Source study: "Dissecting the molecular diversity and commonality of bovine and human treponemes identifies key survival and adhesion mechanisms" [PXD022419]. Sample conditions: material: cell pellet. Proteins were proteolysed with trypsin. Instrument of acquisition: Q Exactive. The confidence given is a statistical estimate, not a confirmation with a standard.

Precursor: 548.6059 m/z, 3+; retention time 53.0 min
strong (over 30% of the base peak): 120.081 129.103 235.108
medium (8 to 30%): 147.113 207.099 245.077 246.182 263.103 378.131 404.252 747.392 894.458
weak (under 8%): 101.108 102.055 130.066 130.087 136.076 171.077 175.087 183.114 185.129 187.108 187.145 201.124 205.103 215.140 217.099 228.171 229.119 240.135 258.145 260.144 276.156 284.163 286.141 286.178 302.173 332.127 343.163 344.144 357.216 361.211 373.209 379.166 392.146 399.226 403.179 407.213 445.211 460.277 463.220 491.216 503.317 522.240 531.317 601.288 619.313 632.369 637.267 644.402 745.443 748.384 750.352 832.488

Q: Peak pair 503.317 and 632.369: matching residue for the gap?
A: Observed difference: 129.052. Matching residue: glutamate (E). Residue mass: 129.043.

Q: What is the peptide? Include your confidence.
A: MKFDDLFDEVKEK (99%)

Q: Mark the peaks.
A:
- imm F, 120.08
- y_1-H2O+, 129.10
- int(FDD), 378.13
- y_1+, 147.11
- y_3+, 404.25
- y_6+, 747.39
- y_7+, 894.46
- y_1-NH3+, 130.09
- y_2-H2O+, 258.15
- y_4+, 503.32
- y_2+, 276.16
- y_5+, 632.37
- b_5+, 637.27
- int(FDE), 392.15
- int(DDL), 344.14
- int(EVK), 357.22
- b_2+, 260.14
- b_4+, 522.24
- imm E, 102.06
- int(FDDL), 491.22
- b_6+, 750.35
- imm K, 101.11
- b_3+, 407.21
Probably co-isolated: DFSTLAVDVK [z=2] - y_2+ 246.18, b_2+ 263.10, y_3+ 361.21, y_4+ 460.28, y_5+ 531.32, y_6+ 644.40